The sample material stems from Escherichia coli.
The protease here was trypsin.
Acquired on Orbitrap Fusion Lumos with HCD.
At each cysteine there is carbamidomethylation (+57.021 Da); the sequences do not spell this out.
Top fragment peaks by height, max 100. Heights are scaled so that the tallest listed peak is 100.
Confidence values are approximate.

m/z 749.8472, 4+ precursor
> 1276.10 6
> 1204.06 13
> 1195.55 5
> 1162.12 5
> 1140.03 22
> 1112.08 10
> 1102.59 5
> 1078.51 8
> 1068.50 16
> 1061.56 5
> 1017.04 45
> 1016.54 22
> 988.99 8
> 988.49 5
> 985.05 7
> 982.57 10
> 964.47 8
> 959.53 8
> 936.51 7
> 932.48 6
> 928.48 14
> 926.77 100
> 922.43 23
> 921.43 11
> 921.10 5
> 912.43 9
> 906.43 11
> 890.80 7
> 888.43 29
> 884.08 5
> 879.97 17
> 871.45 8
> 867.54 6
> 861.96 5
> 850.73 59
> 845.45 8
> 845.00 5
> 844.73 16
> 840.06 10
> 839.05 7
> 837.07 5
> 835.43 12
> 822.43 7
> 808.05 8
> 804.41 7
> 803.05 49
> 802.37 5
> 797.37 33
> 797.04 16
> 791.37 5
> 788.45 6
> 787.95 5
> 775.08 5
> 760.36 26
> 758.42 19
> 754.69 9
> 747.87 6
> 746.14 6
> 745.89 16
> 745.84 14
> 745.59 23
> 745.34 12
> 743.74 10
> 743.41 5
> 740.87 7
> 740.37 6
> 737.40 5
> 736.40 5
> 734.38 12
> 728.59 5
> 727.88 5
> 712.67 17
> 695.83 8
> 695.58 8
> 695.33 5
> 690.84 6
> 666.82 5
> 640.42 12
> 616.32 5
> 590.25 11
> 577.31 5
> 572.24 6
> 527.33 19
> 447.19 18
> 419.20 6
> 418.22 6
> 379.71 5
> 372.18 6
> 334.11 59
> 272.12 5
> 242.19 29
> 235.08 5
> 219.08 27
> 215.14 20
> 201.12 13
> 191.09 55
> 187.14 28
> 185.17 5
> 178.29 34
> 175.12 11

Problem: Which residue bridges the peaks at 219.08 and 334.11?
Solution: The residue mass of aspartate (D) is 115.03, which matches the gap of 115.03.

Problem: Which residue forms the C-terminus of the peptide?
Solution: R (arginine).

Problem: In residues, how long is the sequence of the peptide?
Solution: Residues: 24.

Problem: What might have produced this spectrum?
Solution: SMDLE(me)QE(me)CEQLREELNETNSETKR, 85%

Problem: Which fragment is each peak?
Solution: y1 = 175.12, a2 = 191.09, b2 = 219.08, int(E(me)Q) = 272.12, b3 = 334.11, int(DLE(me)) = 372.18, y7++ = 418.22, a4 = 419.20, b4 = 447.19, b5-H2O = 572.24, b5 = 590.25, y15+++ = 616.32, y22++++ = 695.33, y22++++ isotope = 695.58, y22++++ 2nd isotope = 695.83, y17+++ = 712.67, y6 = 734.38, p-H2O++++ = 745.34, p-NH3++++ = 745.59, p-NH3++++ isotope = 745.84, y18+++ = 760.36, y19+++ = 803.05, y7 = 835.43, y20+++ = 850.73, y21+++ = 888.43, y22+++ = 926.77, y8 = 964.47, y16++ = 988.49, y16++ isotope = 988.99, y17++ = 1068.50, y9 = 1078.51, y18++ = 1140.03, y19-NH3++ = 1195.55, y19++ = 1204.06